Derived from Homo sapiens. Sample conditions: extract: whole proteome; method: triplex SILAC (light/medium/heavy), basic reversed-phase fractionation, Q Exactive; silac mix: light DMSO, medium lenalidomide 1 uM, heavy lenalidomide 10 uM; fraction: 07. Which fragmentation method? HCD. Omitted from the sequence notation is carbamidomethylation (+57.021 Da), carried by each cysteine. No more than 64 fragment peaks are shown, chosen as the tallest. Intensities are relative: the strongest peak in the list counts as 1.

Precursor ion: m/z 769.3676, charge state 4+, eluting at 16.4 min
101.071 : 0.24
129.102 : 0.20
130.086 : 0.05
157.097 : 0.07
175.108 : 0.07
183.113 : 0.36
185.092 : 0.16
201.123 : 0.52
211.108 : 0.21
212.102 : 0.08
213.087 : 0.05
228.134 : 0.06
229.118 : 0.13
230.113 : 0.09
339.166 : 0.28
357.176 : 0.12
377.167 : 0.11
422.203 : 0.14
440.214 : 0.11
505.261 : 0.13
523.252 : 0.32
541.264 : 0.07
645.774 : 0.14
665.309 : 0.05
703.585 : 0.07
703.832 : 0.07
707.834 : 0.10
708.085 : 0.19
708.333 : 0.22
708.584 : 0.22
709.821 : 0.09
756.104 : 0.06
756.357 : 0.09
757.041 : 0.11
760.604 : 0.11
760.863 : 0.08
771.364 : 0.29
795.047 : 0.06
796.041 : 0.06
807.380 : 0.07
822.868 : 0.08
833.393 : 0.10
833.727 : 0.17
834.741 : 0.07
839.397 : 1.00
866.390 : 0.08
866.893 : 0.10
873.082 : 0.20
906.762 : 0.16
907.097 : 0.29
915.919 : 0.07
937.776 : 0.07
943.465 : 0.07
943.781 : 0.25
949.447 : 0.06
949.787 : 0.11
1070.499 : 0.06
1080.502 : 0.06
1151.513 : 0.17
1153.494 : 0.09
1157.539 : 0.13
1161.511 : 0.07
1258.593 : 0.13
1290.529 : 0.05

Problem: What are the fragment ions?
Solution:
mz,ion
839.397,y23+++
201.123,a2
907.097,y25+++ isotope
339.166,b3-H2O
101.071,Q immonium
211.108,b2-H2O
873.082,y24+++
185.092,int PS
906.762,y25+++
645.774,y11++
1258.593,y23++
505.261,y4
229.118,b2
1157.539,y21-H2O++
357.176,b3
949.787,y26+++ isotope
377.167,y3
440.214,b4-H2O
866.893,y15++ isotope
230.113,int QT
709.821,y12++
756.357,b21+++
1153.494,y10
822.868,y14++
212.102,int QT-H2O
866.390,y15++
915.919,y16++
157.097,int PS-CO
541.264,b5-H2O
228.134,int VQ
949.447,y26+++
1080.502,y19++
1290.529,y11

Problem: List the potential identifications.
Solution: EVQTTPSTASNKVSPEKHEESTSDKKDD
Probability correct: 99%

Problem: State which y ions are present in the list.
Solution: y3, y4, y10, y11, y12, y14, y15, y16, y19, y23, y24, y25 and y26.

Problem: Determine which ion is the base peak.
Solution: The ion observed at m/z 839.397 is y23+++. It represents the last 23 residues (PSTASNKVSPEKHEESTSDKKDD), charge 3+.

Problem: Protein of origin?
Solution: Lysophosphatidylcholine acyltransferase 2 (LPCAT2, Q7L5N7), residues 517 to 544.

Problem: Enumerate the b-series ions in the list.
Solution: b2, b3 and b21.